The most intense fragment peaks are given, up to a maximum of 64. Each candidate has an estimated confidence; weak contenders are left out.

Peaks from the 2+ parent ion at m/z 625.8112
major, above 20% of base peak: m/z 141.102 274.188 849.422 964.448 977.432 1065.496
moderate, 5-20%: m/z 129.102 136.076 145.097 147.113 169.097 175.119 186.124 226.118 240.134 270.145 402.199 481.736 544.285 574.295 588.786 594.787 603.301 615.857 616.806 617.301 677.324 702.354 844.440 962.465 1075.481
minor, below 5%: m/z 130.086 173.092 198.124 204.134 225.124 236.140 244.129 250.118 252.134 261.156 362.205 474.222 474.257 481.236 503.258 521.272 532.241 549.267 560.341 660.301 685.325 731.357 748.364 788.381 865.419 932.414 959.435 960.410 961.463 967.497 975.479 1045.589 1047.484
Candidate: K(+57.02)TDFQANDVR
ID confidence: 70%
Alternatives: (+57.02)-KTDFQANDVR (confidence 20%)
The peaks do not settle the modification site.
Annotated peaks (first sequence): y1 at 175.12 | y2 at 274.19 | y4 at 503.26 | y5 at 574.30 | y6 at 702.35 | y7 at 849.42 | y8 at 964.45 | y9 at 1065.50 | b3 at 402.20 | b4 at 549.27 | b5 at 677.32 | b6 at 748.36 | b8 at 977.43 | y6-NH3 at 685.33 | y9-H2O at 1047.48 | b2-NH3 at 270.15 | b4-NH3 at 532.24 | b5-NH3 at 660.30 | b8-NH3 at 960.41 | a4 at 521.27 | p-H2O^2+ at 616.81 | p-NH3^2+ at 617.30

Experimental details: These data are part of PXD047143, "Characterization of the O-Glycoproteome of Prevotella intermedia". Sample from Prevotella intermedia ATCC 25611 = DSM 20706. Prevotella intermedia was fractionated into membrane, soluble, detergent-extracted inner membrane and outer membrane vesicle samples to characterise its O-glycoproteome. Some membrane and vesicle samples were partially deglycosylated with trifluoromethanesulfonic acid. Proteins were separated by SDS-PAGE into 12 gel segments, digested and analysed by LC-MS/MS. Conditions of this sample: strain: ATCC 25611. The digest was prepared with trypsin. Instrument: Orbitrap Fusion Lumos.